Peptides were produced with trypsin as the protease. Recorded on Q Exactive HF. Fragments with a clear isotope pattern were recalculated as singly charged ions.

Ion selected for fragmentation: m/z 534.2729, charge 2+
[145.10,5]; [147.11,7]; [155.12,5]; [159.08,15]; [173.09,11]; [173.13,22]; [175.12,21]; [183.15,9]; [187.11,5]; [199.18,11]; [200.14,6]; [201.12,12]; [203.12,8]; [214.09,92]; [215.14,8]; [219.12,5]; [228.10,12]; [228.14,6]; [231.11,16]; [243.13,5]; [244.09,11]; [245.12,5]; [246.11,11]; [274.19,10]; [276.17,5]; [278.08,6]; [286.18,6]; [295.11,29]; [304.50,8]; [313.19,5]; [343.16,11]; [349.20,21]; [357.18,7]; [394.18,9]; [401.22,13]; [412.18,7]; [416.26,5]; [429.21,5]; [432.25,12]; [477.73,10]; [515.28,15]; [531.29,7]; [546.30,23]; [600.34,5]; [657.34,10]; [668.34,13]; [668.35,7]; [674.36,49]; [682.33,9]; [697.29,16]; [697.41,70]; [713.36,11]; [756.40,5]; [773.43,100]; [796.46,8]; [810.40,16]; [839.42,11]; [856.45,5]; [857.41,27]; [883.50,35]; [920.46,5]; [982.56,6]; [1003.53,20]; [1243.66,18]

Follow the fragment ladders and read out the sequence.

From precursor m/z 534.2729 and charge 2+, the neutral mass comes to 1066.531 Da.

y ladder, starting at 19.018 for water plus a proton, read from the C-terminus:
y1 175.12: +156.10 = R
y(n) 432.25: +257.13 = a gap that may be A + W, or E + K, or R + T (this step gives no order)
y(n) 546.30: +114.05 = N
y(n) 674.36: +128.06 = Q
y(n) 773.43: +99.07 = V
y(n) 920.46: +147.03 = M(+15.99)
Last y ion to whole peptide (MH+): 147.08 = F

b-ion ladder, read starting at the N-terminus, from a single proton (1.007):
b2 295.11: +294.10 = a gap that may be F + M(+15.99), or M + Y (this step gives no order)
b3 394.18: +99.07 = V

So far the sequence reads FM[Oxidation]VQN<257.13>R, with masses in place of the unread parts.

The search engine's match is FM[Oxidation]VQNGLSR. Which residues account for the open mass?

257.13: GLS, 257.138 by calculation
Whole peptide: calculated 1066.523 Da, measured 1066.531.

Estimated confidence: 0.90
Ions assigned: y1 (175.12), b2-CH4SO (231.11), y2-NH3 (245.12), b2 (295.11), b3 (394.18), y4 (432.25), y5 (546.30), y6-NH3 (657.34), y6 (674.36), y7-NH3 (756.40), y7 (773.43), y8 (920.46)